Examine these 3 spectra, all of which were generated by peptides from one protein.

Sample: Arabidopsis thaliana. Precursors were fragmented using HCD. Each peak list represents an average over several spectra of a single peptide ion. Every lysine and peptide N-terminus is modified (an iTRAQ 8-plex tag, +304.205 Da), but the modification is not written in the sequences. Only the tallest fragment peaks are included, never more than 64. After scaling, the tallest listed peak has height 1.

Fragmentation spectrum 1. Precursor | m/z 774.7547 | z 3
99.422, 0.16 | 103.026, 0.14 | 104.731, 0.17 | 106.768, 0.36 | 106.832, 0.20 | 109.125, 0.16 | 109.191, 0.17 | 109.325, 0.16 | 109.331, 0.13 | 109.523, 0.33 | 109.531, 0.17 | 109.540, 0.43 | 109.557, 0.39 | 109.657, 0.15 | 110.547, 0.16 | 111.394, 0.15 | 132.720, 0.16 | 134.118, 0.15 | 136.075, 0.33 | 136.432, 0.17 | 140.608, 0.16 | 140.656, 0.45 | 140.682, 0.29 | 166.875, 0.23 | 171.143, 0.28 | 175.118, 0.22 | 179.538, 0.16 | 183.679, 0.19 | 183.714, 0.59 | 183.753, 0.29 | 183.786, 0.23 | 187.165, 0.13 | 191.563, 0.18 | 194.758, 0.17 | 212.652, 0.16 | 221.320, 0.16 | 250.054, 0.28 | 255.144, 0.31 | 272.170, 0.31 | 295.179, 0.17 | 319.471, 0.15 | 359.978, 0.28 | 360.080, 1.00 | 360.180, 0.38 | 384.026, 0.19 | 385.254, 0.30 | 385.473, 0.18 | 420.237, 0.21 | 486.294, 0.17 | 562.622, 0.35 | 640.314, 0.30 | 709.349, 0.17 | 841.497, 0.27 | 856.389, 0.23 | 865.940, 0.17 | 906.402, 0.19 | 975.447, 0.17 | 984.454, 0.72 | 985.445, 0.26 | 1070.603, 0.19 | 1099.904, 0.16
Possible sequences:
1. DGYSEQIAEALLEITLPR - 0.99
Ions assigned:
984.454: b6
136.075: immonium Y
255.144: y2-NH3
272.170: y2
640.314: b3
385.254: y3
841.497: y7
985.445: b6 13C
856.389: b5
175.118: y1
420.237: b1
486.294: y4
709.349: b4-H2O

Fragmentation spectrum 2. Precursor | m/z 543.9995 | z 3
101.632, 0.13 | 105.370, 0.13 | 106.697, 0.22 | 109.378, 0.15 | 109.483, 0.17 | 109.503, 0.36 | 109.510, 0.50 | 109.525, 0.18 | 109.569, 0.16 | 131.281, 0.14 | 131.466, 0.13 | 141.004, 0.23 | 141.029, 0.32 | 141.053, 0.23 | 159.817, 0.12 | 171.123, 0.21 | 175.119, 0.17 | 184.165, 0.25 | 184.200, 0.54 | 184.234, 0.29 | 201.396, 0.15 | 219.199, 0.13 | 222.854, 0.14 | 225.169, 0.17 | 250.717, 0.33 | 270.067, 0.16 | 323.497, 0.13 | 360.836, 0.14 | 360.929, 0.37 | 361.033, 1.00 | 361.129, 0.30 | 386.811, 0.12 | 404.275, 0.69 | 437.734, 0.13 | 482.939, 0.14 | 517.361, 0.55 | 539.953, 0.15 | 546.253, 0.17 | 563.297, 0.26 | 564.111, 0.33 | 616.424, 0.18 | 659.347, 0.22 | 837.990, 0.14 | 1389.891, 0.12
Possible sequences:
1. VLVLELLENQR - 0.99
Ions assigned:
404.275: b1
517.361: b2
659.347: y5
616.424: b3
546.253: y4
175.119: y1

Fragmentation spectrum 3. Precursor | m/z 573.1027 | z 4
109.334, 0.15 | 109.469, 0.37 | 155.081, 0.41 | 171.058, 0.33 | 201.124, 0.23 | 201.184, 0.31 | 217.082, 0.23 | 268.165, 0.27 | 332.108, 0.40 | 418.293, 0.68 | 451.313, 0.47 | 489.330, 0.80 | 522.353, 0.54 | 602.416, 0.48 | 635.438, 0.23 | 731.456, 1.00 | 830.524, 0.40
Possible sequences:
1. LALEVLSEDLPGILAK - 0.99
Ions assigned:
731.456: b4
489.330: b2
418.293: b1
522.353: y2
602.416: b3
451.313: y1
155.081: internal-PG
332.108: internal-SED
830.524: b5
268.165: internal-LPG
217.082: internal-SE
201.124: internal-LS
635.438: y3

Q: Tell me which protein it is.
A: Glycine--tRNA ligase, chloroplastic/mitochondrial 2 (EDD1, Q8L785).

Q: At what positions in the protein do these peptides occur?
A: VLVLELLENQR (409-419), LALEVLSEDLPGILAK (506-521), DGYSEQIAEALLEITLPR (800-817).

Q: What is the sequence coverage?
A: 45 of 1067 residues, which is 4%.